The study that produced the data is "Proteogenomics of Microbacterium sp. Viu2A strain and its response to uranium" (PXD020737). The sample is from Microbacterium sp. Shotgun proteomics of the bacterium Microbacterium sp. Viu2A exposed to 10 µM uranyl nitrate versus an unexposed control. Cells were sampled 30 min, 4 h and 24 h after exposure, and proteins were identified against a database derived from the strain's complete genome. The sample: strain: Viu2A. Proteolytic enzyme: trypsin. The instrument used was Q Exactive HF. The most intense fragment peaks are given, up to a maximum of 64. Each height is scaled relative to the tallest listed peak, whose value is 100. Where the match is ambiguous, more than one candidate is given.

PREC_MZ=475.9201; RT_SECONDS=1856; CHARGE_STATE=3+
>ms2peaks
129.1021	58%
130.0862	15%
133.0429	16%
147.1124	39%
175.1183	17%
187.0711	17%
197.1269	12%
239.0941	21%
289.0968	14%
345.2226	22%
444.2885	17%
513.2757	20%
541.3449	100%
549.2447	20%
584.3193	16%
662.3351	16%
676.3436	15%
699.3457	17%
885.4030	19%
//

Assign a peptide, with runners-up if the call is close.
RLENADADPVVAR
Confidence: 99%

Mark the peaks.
{"y1": 175.1183, "y3": 345.2226, "y4": 444.2885, "y5": 541.3449, "b4": 513.2757, "b5": 584.3193, "b6": 699.3457, "b8": 885.4030, "internal-AD": 187.0711, "internal-PV": 197.1269}

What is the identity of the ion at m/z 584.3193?
Identity of m/z 584.3193: b5 - the first 5 residues (RLENA), charge 1+.

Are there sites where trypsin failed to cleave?
Cleavage was missed after R1, for a total of 1.